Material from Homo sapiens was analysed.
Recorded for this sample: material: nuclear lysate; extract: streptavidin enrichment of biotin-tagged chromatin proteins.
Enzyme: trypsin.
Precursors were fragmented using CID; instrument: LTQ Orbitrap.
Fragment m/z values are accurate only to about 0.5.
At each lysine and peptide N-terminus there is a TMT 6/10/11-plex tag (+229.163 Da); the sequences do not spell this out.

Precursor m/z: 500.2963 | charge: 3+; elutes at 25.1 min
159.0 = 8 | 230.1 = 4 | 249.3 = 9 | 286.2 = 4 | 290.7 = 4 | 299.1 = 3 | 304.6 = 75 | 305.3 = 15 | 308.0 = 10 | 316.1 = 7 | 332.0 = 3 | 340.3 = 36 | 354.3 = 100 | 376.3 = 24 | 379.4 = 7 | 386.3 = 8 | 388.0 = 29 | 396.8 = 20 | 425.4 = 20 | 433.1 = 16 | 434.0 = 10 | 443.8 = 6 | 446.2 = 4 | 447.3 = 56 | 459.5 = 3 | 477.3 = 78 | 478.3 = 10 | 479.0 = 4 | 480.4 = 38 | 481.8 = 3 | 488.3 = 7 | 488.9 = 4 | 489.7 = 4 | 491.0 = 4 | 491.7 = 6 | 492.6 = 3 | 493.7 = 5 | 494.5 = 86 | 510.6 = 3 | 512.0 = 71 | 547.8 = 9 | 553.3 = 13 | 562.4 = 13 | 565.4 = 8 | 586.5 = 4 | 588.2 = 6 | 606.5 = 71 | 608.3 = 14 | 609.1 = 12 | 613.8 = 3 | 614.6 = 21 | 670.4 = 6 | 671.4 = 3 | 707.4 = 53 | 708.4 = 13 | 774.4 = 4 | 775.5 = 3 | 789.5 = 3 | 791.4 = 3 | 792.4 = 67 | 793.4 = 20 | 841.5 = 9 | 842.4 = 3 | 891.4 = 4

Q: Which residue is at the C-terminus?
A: Lysine, K.

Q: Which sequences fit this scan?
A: LHQVWETK
Certainty: 0.99

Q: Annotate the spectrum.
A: 354.3 is b4++ | 494.5 is precursor-H2O+++ | 477.3 is y2+ | 304.6 is b3++ | 606.5 is y3+ | 512.0 is b6++ | 792.4 is y4+ | 447.3 is b5++ | 707.4 is b4+ | 480.4 is b2+ | 376.3 is y1+ | 396.8 is y4++ | 793.4 is y4+ 13C | 608.3 is b3+ | 553.3 is b7-H2O++ | 562.4 is b7++ | 708.4 is b4+ 13C | 478.3 is y2+ 13C | 159.0 is imm W | 446.2 is y5++ | 774.4 is y4-H2O+

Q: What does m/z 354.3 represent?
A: That peak, m/z 354.3, is b4++: the first 4 residues (LHQV), charge 2+.

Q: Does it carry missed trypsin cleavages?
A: None present.